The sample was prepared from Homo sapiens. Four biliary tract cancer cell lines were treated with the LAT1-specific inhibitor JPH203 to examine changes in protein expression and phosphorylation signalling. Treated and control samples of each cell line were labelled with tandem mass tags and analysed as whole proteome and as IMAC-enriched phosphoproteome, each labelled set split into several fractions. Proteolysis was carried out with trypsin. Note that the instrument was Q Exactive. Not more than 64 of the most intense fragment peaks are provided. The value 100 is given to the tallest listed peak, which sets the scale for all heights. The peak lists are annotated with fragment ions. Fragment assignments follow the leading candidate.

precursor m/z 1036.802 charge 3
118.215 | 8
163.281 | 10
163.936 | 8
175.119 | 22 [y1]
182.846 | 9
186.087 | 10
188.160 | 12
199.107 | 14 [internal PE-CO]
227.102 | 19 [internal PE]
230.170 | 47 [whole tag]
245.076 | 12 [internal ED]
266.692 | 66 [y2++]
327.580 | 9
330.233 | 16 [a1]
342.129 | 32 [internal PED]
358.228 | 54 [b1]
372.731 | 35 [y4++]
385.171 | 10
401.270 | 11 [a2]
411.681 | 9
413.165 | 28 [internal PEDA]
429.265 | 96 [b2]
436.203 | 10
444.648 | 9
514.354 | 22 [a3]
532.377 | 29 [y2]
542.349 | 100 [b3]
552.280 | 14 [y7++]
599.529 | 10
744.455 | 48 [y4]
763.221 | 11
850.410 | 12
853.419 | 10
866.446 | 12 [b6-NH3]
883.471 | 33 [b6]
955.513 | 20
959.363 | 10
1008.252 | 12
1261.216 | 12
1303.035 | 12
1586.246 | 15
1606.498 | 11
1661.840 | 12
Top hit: (+229.16)-QAIPEDAIPEES(+79.97)GDEDEDDPDK(+229.16)R [fairly confident]
Mods: a TMT 6/10/11-plex tag on the N-terminus, phosphorylation on S12 and a TMT 6/10/11-plex tag on K22
Chemical formula: C120[13C]8H201N30[15N]2O55P
Calculated monoisotopic mass: 3107.3862 Da
Intensity explained: 74%
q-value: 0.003
Source protein: Histone deacetylase 1 (HDAC1, Q13547)
Taxon: Homo sapiens
Precursor neutral mass: 3107.384 Da
Termini: one end was not made by the enzyme